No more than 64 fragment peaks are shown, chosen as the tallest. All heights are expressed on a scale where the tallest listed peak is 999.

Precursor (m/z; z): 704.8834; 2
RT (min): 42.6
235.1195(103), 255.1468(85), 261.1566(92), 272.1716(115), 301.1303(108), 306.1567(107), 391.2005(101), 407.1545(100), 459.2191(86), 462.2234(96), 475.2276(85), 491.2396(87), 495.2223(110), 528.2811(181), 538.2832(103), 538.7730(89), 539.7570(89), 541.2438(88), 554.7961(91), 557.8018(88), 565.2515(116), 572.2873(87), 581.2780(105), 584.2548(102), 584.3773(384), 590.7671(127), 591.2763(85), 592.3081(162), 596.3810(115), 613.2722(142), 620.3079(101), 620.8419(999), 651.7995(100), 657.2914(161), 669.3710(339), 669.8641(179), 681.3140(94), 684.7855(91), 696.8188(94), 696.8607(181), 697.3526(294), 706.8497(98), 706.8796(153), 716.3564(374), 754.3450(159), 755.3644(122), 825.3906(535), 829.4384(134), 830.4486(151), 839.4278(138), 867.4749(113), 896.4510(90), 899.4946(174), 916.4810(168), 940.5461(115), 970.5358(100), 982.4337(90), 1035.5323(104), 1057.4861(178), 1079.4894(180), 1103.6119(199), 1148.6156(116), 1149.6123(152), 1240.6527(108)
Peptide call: APHYDQLPLINK
Certainty: firm, 99%
Precursor mass error: +0.8 ppm
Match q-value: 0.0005
Order taken from the database: Q6-L7, P8-L9, N11-K12
Peaks accounted for:
235.1195(103) "?", 255.1468(85) "?", 261.1566(92) "y2+", 272.1716(115) "?", 301.1303(108) "?", 306.1567(107) "b3+", 391.2005(101) "?", 407.1545(100) "int YDQ", 459.2191(86) "?", 462.2234(96) "?", 475.2276(85) "?", 491.2396(87) "?", 495.2223(110) "?", 528.2811(181) "?", 538.2832(103) "?", 538.7730(89) "?", 539.7570(89) "?", 541.2438(88) "?", 554.7961(91) "?", 557.8018(88) "?", 565.2515(116) "?", 572.2873(87) "?", 581.2780(105) "?", 584.2548(102) "b5+", 584.3773(384) "y5+", 590.7671(127) "?", 591.2763(85) "?", 592.3081(162) "?", 596.3810(115) "?", 613.2722(142) "?", 620.3079(101) "?", 620.8419(999) "y10++", 651.7995(100) "?", 657.2914(161) "?", 669.3710(339) "y11++", 669.8641(179) "?", 681.3140(94) "?", 684.7855(91) "?", 696.8188(94) "?", 696.8607(181) "?", 697.3526(294) "?", 706.8497(98) "?", 706.8796(153) "?", 716.3564(374) "?", 754.3450(159) "?", 755.3644(122) "?", 825.3906(535) "b7+", 829.4384(134) "?", 830.4486(151) "?", 839.4278(138) "?", 867.4749(113) "?", 896.4510(90) "?", 899.4946(174) "?", 916.4810(168) "?", 940.5461(115) "y8+", 970.5358(100) "?", 982.4337(90) "?", 1035.5323(104) "b9+", 1057.4861(178) "?", 1079.4894(180) "?", 1103.6119(199) "y9+", 1148.6156(116) "b10+", 1149.6123(152) "b10+ isotope", 1240.6527(108) "y10+"

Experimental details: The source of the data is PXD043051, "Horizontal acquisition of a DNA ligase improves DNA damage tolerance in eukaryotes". Organism(s): Adineta vaga. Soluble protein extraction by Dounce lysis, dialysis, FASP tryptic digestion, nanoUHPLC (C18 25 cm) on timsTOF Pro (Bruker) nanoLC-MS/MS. Conditions of this sample: material: whole animal soluble protein extract. The peptides come from proteins digested with trypsin. Spectrometer: timsTOF Pro.